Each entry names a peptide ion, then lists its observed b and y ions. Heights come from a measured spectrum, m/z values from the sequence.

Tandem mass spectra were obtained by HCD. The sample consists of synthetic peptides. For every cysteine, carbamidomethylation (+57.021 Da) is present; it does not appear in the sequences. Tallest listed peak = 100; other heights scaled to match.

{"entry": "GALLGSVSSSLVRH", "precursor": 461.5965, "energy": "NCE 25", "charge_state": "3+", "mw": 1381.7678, "mass": [129.066,156.077,242.150,312.178,349.701,355.234,393.217,411.246,412.255,442.751,486.267,514.778,524.330,571.320,611.362,627.862,698.394,785.426,884.495,1028.548], "abundance": [6,26,34,4,1,6,7,5,2,6,9,100,3,59,6,17,7,13,1,2], "ion": ["b_2","y_1","b_3","y_2","y_6²⁺","b_4","y_7²⁺","y_3","b_5","y_8²⁺","y_9²⁺","y_10²⁺","y_4","y_11²⁺","y_5","y_12²⁺","y_6","y_7","y_8","y_10"]}

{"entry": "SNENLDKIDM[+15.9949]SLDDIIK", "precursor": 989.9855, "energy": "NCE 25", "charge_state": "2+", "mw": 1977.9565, "mass": [147.113,202.082,260.197,331.125,373.281,445.168,488.308,558.252,603.335,653.850,673.279,767.905,801.374,803.451,803.849,824.927,860.391,889.448,914.458,916.933,950.486,1029.485,1065.513,1176.520,1178.597,1306.692,1421.719,1491.663,1534.803,1606.690,1719.774,1832.858], "abundance": [60,13,100,20,53,33,80,40,20,13,53,7,13,27,93,47,33,33,67,20,53,73,80,13,60,33,40,27,13,33,27,13], "ion": ["y_1","b_2","y_2","b_3","y_3","b_4","y_4","b_5","y_5","y_11²⁺","b_6","y_13²⁺","b_7","y_7","b_14²⁺","y_14²⁺","b_15²⁺","y_15²⁺","b_8","b_16²⁺","y_8","b_9","y_9","b_10","y_10","y_11","y_12","b_13","y_13","b_14","b_15","b_16"]}

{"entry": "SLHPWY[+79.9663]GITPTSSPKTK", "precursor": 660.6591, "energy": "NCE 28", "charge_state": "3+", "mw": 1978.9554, "mass": [147.113,201.123,248.160,338.182,423.240,461.186,473.308,473.764,560.340,568.252,621.314,647.372,748.420,821.897,845.473,864.344,921.365,946.520,1034.450,1135.497], "abundance": [9,2,4,19,100,9,13,35,2,35,3,22,22,13,91,3,30,16,39,18], "ion": ["y_1","b_2","y_2","b_3","y_8²⁺","b_7²⁺","y_4","y_9²⁺","y_5","b_9²⁺","b_5","y_6","y_7","y_14²⁺","y_8","b_6","b_7","y_9","b_8","b_9"]}

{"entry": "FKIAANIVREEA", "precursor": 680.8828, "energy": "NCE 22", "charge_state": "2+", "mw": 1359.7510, "mass": [276.171,348.140,389.255,460.292,504.241,507.316,531.329,543.301,571.838,603.310,607.349,636.359,645.372,716.394,758.456,830.437,857.524,901.474,972.511,1013.625,1085.595,1142.668], "abundance": [80,3,42,17,23,7,17,3,11,21,18,100,11,10,11,24,8,29,61,4,71,1], "ion": ["b_2","y_3","b_3","b_4","y_4","b_9²⁺","b_5","y_10²⁺","b_10²⁺","y_5","y_11²⁺","b_11²⁺","b_6","y_6","b_7","y_7","b_8","y_8","y_9","b_9","y_10","b_10"]}

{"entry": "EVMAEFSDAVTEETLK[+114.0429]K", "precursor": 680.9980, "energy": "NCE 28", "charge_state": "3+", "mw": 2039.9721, "mass": [147.113,229.118,360.159,389.251,431.196,481.761,502.335,531.295,560.238,566.814,603.382,624.328,667.844,732.425,741.378,805.899,841.418,861.468,906.938,909.366,962.515,980.403,1061.584,1132.621,1247.648,1334.680], "abundance": [20,48,8,26,6,14,20,9,7,9,33,14,13,37,33,20,27,31,33,11,100,13,27,10,8,11], "ion": ["y_1","b_2","b_3","y_2","b_4","y_7²⁺","y_3","y_8²⁺","b_5","y_9²⁺","y_4","y_10²⁺","y_11²⁺","y_5","y_12²⁺","y_13²⁺","y_14²⁺","y_6","y_15²⁺","b_8","y_7","b_9","y_8","y_9","y_10","y_11"]}

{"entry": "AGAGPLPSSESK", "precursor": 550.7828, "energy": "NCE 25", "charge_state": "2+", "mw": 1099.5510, "mass": [129.066,147.113,200.103,234.145,257.124,317.656,354.177,363.187,374.198,422.724,450.219,451.235,467.261,486.753,515.264,537.251,564.314,634.304,747.388,844.441,867.421,901.463,972.500,1029.521], "abundance": [11,3,17,10,39,1,3,1,1,50,3,58,31,29,17,4,1,100,6,52,3,25,3,1], "ion": ["b_2","y_1","b_3","y_2","b_4","y_6²⁺","b_5","y_3","y_7²⁺","y_8²⁺","y_4","y_9²⁺","b_6","y_10²⁺","y_11²⁺","y_5","b_7","y_6","y_7","y_8","b_10","y_9","y_10","y_11"]}

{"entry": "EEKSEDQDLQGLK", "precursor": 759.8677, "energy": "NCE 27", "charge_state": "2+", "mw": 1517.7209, "mass": [147.113,259.092,260.197,317.218,387.187,445.277,474.219,558.361,603.262,630.273,630.825,673.388,695.346,718.289,801.446,846.348,916.473,961.375,1045.516,1074.459,1132.548,1202.517,1259.539,1260.643,1372.623], "abundance": [16,7,7,28,11,12,10,29,8,5,100,14,41,22,39,4,34,11,28,2,83,5,4,11,5], "ion": ["y_1","b_2","y_2","y_3","b_3","y_4","b_4","y_5","b_5","b_11²⁺","y_11²⁺","y_6","y_12²⁺","b_6","y_7","b_7","y_8","b_8","y_9","b_9","y_10","b_10","b_11","y_11","b_12"]}

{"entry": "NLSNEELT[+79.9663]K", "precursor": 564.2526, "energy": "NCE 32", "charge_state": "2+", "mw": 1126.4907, "mass": [147.113,228.134,315.166,328.127,441.211,507.231,570.253,699.296,813.339,900.371,1013.455], "abundance": [14,54,7,11,7,3,5,5,15,100,4], "ion": ["y_1","b_2","b_3","y_2","y_3","y_8²⁺","y_4","y_5","y_6","y_7","y_8"]}

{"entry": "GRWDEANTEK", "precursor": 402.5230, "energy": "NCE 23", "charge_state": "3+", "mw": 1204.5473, "mass": [147.113,214.130,246.127,258.122,276.155,281.645,322.643,358.162,377.203,400.209,491.246,515.236,562.283,644.279,691.326,715.316,806.353], "abundance": [15,16,3,8,11,4,12,9,38,10,100,64,57,75,12,17,2], "ion": ["y_1","b_2","y_4²⁺","b_4²⁺","y_2","y_5²⁺","b_5²⁺","b_6²⁺","y_3","b_3","y_4","b_4","y_5","b_5","y_6","b_6","y_7"]}

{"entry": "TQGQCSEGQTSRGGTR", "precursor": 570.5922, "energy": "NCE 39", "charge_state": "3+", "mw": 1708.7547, "mass": [175.119,230.114,287.135,367.699,390.210,460.239,524.760,568.276,648.292,712.321,734.390,740.831], "abundance": [7,22,6,3,4,34,13,31,34,8,3,100], "ion": ["y_1","b_2","b_3","y_7²⁺","y_4","y_9²⁺","y_10²⁺","y_11²⁺","y_12²⁺","y_13²⁺","y_7","y_14²⁺"]}

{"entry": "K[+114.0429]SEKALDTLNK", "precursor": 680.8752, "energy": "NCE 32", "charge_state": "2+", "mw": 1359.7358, "mass": [147.113,261.156,330.177,374.240,475.287,494.259,587.315,590.314,658.352,771.436,774.436,886.463,902.531,987.511,1031.573,1100.595,1118.605,1214.638], "abundance": [30,100,9,16,47,9,17,17,16,36,21,43,18,32,26,67,29,22], "ion": ["y_1","y_2","b_2","y_3","y_4","b_8²⁺","b_4","y_5","b_5","b_6","y_7","b_7","y_8","b_8","y_9","b_9","y_10","b_10"]}